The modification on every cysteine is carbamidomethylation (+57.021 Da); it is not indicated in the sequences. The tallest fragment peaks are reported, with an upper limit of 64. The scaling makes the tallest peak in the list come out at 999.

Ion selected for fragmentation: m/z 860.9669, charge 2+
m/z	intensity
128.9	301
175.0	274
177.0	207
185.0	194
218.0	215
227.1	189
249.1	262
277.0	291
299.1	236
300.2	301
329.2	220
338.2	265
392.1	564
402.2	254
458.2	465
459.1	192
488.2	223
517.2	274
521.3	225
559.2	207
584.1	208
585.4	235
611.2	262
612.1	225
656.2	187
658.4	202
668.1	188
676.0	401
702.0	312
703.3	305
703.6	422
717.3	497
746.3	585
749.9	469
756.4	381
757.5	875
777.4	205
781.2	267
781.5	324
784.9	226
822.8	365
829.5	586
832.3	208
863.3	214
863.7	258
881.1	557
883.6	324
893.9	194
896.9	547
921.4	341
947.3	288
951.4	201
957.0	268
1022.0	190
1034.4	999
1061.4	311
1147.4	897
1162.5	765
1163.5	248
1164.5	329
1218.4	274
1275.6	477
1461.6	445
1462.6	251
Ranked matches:
- MKSVLTTTIASADLGGR [99%]
PTMs: none
Calculated monoisotopic mass: 1719.9189 Da
Precursor error: +0.2 ppm
Matched intensity: 21%
Cleavages seen: 8 of 16
From protein: Phycobilisome protein (Tery_0983, Q117G1)
Neutral mass: 1719.919 Da
Identified fragments: y(1) 175.0, y(4) 402.2, y(5) 517.2, y(8) 746.3, y(11) 1061.4, y(12) 1162.5, y(13) 1275.6, y(15) 1461.6, b(5) 559.2, b(9)(2+) 488.2, b(3)-H2O 329.2, y(12) isotope 1163.5, y(15) isotope 1462.6

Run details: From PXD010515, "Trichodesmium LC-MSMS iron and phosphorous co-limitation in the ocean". Species sampled: Trichodesmium erythraeum IMS101. Sample details: strain: IMS101. Protein cleavage by trypsin. Instrument of acquisition: Orbitrap Fusion. Low-resolution MS/MS; allow 0.5 m/z on fragment masses.